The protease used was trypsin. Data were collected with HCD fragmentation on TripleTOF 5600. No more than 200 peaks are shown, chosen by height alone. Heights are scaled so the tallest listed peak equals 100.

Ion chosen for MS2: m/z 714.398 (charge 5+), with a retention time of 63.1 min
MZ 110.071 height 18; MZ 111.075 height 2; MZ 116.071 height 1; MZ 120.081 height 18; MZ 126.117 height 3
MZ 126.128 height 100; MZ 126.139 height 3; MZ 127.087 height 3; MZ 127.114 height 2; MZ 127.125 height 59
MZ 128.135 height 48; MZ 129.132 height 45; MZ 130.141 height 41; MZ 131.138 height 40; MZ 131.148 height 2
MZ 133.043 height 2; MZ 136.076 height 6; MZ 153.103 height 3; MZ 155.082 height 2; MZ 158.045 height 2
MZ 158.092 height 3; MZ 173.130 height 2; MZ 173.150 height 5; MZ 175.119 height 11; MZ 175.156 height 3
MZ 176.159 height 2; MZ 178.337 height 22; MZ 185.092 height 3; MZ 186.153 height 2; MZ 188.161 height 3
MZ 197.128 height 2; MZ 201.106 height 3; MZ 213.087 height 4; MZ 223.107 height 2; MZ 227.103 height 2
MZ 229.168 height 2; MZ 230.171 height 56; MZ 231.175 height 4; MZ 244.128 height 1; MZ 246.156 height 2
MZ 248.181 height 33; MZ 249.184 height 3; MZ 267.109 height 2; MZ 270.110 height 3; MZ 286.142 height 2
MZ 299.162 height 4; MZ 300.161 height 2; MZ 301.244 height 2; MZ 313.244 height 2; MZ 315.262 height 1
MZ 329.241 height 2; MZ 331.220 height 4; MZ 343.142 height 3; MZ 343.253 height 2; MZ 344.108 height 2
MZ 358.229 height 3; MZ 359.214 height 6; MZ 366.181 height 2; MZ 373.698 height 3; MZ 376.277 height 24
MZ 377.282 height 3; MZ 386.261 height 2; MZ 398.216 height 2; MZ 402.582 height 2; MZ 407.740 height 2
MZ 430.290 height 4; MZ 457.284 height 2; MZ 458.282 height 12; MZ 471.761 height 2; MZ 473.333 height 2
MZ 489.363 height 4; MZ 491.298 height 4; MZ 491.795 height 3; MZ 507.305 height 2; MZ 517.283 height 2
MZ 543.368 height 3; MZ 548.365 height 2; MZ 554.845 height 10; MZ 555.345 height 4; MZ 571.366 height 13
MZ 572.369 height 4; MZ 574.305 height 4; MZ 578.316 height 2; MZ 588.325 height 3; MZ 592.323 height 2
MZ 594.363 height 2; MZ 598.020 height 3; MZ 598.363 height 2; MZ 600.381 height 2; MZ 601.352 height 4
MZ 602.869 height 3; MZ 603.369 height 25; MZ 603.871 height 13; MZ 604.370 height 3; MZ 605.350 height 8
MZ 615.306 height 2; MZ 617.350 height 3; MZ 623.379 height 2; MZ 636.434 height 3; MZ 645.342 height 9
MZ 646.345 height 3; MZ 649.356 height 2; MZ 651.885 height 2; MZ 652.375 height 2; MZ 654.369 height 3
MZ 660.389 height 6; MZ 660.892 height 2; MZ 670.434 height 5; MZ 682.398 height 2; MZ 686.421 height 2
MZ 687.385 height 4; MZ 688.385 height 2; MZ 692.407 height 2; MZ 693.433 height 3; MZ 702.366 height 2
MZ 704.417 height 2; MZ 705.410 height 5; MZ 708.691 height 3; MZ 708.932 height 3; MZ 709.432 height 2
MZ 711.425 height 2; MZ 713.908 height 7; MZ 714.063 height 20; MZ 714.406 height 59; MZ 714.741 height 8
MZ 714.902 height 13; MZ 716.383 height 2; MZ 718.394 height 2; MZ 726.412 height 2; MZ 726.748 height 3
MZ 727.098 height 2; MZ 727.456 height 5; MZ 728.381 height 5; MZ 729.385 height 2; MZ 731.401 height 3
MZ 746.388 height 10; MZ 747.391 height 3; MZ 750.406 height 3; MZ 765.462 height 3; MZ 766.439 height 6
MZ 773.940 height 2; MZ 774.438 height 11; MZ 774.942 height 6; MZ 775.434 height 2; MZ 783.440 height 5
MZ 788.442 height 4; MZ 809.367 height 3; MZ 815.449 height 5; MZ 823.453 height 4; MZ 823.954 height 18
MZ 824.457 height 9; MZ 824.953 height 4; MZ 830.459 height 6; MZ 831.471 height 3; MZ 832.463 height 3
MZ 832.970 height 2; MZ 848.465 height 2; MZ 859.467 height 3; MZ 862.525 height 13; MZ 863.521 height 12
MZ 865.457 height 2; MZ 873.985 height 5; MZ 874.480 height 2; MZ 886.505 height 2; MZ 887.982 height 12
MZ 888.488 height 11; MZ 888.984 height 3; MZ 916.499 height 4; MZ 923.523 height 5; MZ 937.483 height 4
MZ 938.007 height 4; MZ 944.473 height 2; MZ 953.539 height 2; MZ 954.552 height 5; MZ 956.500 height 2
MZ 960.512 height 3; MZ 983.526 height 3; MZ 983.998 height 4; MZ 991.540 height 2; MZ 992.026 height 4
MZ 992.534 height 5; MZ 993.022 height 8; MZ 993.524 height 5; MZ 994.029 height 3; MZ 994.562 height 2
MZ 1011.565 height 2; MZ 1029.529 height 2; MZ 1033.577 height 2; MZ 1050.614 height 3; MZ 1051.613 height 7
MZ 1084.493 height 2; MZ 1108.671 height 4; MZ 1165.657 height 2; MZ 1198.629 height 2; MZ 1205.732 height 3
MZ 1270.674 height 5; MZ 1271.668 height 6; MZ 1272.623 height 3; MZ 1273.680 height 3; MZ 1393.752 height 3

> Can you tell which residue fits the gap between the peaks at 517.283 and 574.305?
They sit 57.022 apart, and that matches glycine (G) (residue mass 57.021).

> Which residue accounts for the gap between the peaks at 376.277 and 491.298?
The separation is 115.021, consistent with aspartate (D) at residue mass 115.027.

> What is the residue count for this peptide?
Peptide length = 24 residues.

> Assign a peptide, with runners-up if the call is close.
* (+229.16)-TEGGATLTVK(+229.16)DDQVFPMNPPK(+229.16)YDK(+229.16) - 99%

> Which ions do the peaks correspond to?
y1 +K(+229.16) 376.277
y2 +D 491.298
y2(2+) 246.156
y3 +Y 654.369
y5 +PK(+229.16) 1108.671
y5(2+) 554.845
y6 +P 1205.732
y6(2+) 603.369
y6(3+) 402.582
y7(2+) +N 660.389
y9(2+) +PM 774.438
b1 +(+229.16)-T 331.220
b3 +EG 517.283
b4 +G 574.305
b5 +A 645.342
b6 +T 746.388
b7 +L 859.467
b8 +T 960.512
b10(2+) +VK(+229.16) 708.932
b11(2+) +D 766.439
b12(2+) +D 823.954
b13(2+) +Q 887.982
y6-H2O(2+) 594.363
y7-NH3(2+) 651.885
b6-H2O 728.381
b12-NH3(2+) 815.449
b20-NH3(2+) 1270.674
a5 617.350
a6 718.394
internal PMN 343.142
internal VK(+229.16)DD 687.385
internal K(+229.16)DDQ 716.383
internal PPK(+229.16)YD 830.459
imm. F 120.081
imm. Y 136.076
cleaved tag 230.171
tag reporter 126.117
tag reporter 126.128
tag reporter 127.125
tag reporter 128.135
tag reporter 129.132
tag reporter 130.141
tag reporter 131.138
tag reporter 131.148
cleaved tag M+1 231.175
y1 M+1 377.282
y5(2+) M+1 555.345
y6(2+) M+1 603.871
y6(2+) M+2 604.370
b5 M+1 646.345
y7(2+) M+1 660.892
internal VK(+229.16)DD M+1 688.385
b10(2+) M+1 709.432
b6-H2O M+1 729.385
b6 M+1 747.391
y9(2+) M+1 774.942
b12(2+) M+1 824.457
b12(2+) M+2 824.953
b13(2+) M+1 888.488
b13(2+) M+2 888.984